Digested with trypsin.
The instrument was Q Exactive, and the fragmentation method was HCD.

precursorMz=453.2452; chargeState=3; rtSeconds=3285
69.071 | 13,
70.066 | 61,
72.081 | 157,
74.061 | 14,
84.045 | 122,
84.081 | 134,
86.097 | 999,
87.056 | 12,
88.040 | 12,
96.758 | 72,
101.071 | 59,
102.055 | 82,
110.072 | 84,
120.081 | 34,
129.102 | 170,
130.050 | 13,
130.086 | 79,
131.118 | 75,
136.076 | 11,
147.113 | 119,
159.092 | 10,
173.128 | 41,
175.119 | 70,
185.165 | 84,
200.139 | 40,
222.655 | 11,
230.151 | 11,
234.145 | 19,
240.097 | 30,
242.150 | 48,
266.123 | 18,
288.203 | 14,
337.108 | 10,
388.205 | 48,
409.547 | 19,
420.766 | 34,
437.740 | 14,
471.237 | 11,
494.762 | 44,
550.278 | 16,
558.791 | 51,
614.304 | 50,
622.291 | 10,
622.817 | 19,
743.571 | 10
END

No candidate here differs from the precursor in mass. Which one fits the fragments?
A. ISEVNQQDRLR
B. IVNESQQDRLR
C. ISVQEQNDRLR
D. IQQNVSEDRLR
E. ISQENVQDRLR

Select D (IQQNVSEDRLR).

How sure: very high
Fragment assignments:
- immonium V, 72.081
- immonium E-H2O, 84.045
- immonium L/I, 86.097
- immonium N, 87.056
- immonium D, 88.040
- immonium Q, 101.071
- immonium E, 102.055
- y1, 175.119
- y3^2, 222.655
- b2, 242.150
- y2, 288.203
- y6^2, 388.205
- y7^2, 437.740
- y8^2, 494.762
- y9-NH3^2, 550.278
- y9^2, 558.791
- y10-NH3^2, 614.304
- y10^2, 622.817